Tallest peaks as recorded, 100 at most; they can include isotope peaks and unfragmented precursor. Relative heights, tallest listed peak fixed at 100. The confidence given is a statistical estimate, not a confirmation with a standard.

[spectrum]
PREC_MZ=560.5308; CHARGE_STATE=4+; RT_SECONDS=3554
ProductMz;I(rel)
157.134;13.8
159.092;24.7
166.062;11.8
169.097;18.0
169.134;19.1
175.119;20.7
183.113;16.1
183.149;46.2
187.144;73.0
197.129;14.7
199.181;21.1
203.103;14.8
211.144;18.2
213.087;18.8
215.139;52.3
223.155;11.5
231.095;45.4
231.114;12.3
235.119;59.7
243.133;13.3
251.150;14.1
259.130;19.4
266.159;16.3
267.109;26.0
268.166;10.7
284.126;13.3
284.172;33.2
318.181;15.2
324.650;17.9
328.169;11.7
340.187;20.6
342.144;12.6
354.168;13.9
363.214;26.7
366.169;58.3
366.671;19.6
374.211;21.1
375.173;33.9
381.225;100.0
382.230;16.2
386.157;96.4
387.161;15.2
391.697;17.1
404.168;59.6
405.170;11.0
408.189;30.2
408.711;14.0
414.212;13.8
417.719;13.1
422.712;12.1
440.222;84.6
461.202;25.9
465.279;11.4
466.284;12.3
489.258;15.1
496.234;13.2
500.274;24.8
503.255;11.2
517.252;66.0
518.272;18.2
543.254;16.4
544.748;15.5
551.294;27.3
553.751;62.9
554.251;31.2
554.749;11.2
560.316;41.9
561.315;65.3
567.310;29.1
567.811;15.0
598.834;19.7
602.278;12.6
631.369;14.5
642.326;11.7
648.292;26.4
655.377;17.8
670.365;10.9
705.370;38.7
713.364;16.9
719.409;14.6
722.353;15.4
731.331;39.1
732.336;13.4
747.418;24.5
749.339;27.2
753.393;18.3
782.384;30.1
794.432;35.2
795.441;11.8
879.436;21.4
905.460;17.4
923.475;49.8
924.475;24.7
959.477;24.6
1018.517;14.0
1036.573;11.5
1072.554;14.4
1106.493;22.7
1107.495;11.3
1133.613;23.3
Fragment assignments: y2 +HK at 284.172, y3 +P at 381.225, y5 +LH at 631.369, y6 +Y at 794.432, y7 +E at 923.475, y9 +PI at 1133.613, y9^2 at 567.310, b2 +HE at 267.109, b3 +H at 404.168, b4 +I at 517.252, b4^2 at 259.130, b5 +M at 648.292, b5^2 at 324.650, b6 +T at 749.339, b6^2 at 375.173, b8^2 +IE at 496.234, b9 +D at 1106.493, b9^2 at 553.751, b10^2 +P at 602.278, y3-H2O at 363.214, y4-H2O at 500.274, y7-H2O at 905.460, b3-H2O at 386.157, b6-H2O at 731.331, b6-H2O^2 at 366.169, b7-H2O^2 at 422.712, b9-H2O^2 at 544.748, a4 at 489.258, internal PI-CO at 183.149, internal TI-CO at 187.144, internal TI-H2O at 197.129, internal PI at 211.144, internal DP at 213.087, internal TI at 215.139, internal HI-CO at 223.155, internal HP at 235.119, internal IE at 243.133, internal HI at 251.150, internal PIE at 340.187, internal YLH at 414.212, internal EYLH at 543.254, internal PIEYLH at 753.393, b6-H2O^2 13C at 366.671, y3 13C at 382.230, b3-H2O 13C at 387.161, b3 13C at 405.170, b9^2 13C at 554.251, b9^2 13C2 at 554.749, y9^2 13C at 567.811, b6-H2O 13C at 732.336, y6 13C at 795.441, y7 13C at 924.475, b9 13C at 1107.495
Interpretation: HEHIMTIEDPIEYLHPHK, probability 99%
Modifications: none | Formula: C101H151N27O29S | Precursor error: +2.2 ppm | Intensity explained: 61% | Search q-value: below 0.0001 | Measured neutral mass: 2238.094 Da | Order not shown by the fragments: H1-E2, I7-E8, L14-H15, H17-K18

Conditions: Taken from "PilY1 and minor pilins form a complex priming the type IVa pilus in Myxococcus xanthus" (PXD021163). The material is from Myxococcus xanthus DK 1622. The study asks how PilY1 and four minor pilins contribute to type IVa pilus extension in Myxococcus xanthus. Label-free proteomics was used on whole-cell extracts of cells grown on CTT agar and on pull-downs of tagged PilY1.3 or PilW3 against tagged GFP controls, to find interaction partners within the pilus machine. Experimental condition: strain: DK1622 derivative. The protease used was trypsin. For these measurements the instrument was Q Exactive.